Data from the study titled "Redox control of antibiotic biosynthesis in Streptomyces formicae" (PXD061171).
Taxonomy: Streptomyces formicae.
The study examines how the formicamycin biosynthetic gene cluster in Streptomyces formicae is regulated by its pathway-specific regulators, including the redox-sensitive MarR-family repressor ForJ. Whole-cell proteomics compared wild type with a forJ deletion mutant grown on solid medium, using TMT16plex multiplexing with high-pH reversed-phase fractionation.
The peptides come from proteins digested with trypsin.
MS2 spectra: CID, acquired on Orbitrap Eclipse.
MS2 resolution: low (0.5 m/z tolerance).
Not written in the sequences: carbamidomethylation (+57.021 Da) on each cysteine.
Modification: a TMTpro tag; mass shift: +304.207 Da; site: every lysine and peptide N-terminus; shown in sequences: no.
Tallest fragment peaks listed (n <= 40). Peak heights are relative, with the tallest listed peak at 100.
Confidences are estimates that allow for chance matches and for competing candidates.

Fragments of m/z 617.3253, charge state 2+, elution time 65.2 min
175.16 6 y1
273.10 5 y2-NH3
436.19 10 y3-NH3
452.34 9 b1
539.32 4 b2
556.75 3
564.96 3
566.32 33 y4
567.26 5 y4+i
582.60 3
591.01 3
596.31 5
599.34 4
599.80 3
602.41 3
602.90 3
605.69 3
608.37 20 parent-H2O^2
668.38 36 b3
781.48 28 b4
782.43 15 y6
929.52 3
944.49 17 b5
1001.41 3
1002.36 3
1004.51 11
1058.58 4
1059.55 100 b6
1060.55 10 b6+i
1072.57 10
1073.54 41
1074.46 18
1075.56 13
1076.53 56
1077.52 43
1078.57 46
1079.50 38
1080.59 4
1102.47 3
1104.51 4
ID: FSEIYDR
Estimated confidence: 95%
Other contenders: nothing close
PTMs: only the fixed ones; Chemical formula: C50[13C]7H85N11[15N]2O17; Calculated mass: 1232.6362 Da; Matched intensity: 47%; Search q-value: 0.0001; Measured neutral mass: 1232.636 Da